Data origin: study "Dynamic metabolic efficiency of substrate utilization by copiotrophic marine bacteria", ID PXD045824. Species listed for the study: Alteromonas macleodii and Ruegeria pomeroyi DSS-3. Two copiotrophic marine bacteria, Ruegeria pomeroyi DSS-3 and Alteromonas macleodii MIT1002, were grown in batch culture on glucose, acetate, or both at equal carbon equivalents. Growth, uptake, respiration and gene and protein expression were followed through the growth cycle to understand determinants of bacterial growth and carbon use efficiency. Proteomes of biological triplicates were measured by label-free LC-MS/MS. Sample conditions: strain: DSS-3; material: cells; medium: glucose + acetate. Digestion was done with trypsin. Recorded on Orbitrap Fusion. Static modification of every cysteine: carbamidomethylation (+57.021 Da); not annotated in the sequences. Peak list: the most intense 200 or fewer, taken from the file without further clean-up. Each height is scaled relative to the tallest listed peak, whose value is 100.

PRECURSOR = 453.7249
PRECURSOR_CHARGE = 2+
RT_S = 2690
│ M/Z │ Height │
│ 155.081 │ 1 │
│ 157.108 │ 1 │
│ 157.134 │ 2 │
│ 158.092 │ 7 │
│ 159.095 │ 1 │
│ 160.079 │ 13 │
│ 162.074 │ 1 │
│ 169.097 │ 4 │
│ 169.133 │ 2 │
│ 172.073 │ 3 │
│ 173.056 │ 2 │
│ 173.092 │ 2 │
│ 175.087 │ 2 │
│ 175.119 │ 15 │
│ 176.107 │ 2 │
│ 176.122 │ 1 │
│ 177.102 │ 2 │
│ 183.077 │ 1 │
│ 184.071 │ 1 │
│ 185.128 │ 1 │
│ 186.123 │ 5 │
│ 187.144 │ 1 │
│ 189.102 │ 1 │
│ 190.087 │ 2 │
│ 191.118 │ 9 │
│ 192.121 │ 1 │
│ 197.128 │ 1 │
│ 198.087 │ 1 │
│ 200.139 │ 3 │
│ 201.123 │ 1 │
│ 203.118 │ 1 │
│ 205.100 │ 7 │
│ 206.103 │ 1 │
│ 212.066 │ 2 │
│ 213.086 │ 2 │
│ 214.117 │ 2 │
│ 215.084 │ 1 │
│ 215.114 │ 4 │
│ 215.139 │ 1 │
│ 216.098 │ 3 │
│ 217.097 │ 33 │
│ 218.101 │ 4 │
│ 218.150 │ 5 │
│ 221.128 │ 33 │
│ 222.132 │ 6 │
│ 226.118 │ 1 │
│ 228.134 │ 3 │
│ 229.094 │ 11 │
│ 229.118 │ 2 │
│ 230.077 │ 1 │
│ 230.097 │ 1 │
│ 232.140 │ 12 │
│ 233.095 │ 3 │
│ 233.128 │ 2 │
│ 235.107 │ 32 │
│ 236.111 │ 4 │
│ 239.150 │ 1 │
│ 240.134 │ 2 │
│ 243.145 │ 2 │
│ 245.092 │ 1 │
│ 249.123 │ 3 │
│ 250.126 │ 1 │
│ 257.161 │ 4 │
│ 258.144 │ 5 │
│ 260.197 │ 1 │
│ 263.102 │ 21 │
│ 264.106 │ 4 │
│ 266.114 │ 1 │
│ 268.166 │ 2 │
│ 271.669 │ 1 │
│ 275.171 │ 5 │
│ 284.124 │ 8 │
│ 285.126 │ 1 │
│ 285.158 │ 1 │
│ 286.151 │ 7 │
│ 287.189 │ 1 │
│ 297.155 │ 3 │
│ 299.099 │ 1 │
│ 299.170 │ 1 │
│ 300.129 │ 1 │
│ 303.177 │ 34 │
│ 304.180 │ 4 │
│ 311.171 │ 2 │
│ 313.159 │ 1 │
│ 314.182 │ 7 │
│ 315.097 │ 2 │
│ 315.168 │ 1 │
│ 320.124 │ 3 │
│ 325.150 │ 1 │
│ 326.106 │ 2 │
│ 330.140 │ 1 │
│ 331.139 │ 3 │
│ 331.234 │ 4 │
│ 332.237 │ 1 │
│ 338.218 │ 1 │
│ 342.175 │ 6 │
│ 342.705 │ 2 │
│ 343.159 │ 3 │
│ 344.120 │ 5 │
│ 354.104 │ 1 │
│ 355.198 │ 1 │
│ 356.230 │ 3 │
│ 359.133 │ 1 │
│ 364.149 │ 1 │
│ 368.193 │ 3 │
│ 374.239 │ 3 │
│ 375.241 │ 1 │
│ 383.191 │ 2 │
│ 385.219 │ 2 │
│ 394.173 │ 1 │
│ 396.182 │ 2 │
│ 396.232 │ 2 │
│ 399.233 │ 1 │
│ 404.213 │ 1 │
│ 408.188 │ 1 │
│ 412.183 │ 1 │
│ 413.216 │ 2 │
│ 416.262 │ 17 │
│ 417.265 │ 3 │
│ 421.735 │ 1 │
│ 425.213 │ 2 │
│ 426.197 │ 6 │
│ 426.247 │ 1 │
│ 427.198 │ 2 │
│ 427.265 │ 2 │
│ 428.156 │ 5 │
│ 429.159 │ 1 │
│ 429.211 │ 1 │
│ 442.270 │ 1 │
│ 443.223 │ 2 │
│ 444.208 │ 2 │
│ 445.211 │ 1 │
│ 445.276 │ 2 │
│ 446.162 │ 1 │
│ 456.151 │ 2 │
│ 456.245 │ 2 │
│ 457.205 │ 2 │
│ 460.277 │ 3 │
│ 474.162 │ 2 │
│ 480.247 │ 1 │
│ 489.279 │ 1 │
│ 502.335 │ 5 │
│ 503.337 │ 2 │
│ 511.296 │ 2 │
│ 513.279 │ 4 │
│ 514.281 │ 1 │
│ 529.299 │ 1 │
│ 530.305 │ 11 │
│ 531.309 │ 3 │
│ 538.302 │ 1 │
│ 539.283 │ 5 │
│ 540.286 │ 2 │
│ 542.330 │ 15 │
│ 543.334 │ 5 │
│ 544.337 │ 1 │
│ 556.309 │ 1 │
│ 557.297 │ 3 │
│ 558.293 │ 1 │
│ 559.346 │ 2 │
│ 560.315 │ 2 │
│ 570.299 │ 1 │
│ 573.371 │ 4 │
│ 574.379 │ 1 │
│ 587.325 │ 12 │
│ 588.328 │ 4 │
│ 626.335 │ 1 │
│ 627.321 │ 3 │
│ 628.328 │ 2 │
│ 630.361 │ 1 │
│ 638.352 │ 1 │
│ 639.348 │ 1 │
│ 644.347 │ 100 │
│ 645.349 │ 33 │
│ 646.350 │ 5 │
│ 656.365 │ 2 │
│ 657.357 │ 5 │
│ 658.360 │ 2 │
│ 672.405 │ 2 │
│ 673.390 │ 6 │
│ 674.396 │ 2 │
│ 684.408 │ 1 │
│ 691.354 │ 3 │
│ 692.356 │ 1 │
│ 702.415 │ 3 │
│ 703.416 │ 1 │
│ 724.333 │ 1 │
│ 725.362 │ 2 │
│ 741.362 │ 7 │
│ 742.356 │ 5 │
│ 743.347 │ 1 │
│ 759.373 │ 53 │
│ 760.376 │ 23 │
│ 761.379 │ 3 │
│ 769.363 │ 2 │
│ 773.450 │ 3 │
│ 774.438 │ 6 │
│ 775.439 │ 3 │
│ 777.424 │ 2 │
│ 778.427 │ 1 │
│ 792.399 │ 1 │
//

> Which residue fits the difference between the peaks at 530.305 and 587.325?
With a residue mass of 57.021, glycine (G) matches the gap of 57.020.

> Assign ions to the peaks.
y1 (175.119), y2 (232.140), y3 (303.177), y4 (416.262), y5 (530.305), y6 (587.325), y7 (644.347), y8 (759.373), b2 (263.102), b3 (320.124), y1-H2O (157.108), y1-NH3 (158.092), y2-NH3 (215.114), y3-NH3 (286.151), y4-NH3 (399.233), y5-NH3 (513.279), y6-NH3 (570.299), y7-NH3 (627.321), y8-H2O (741.362), b2-H2O (245.092), b4-H2O (359.133), b5-NH3 (474.162), a2 (235.107), int. IA-CO (157.134), int. GN (172.073), int. DG (173.056), int. IA (185.128), int. NI-CO (200.139), int. NI (228.134), int. GGN (229.094), int. DGG (230.077), int. GNI (285.158), int. NIA (299.170), int. GGNI (342.175), int. DGGN (344.120), y1-NH3 iso1 (159.095), y1 iso1 (176.122), int. GGN iso1 (230.097), a2 iso1 (236.111), b2 iso1 (264.106), y3 iso1 (304.180), y4 iso1 (417.265), y5-NH3 iso1 (514.281), y5 iso1 (531.309), y6 iso1 (588.328), y7-NH3 iso1 (628.328), y7 iso1 (645.349), y7 iso2 (646.350), y8 iso1 (760.376), y8 iso2 (761.379)

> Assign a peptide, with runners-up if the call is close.
FDGGNIAGR
Posterior probability: 99%
Other possibilities: none
Probably mixed in: TFDPAVQK, charge 2, m/z 453.24; its peaks: b2 (249.123), y2 (275.171), b3 (364.149), y3 (374.239), y4 (445.276), y5 (542.330), y6 (657.357)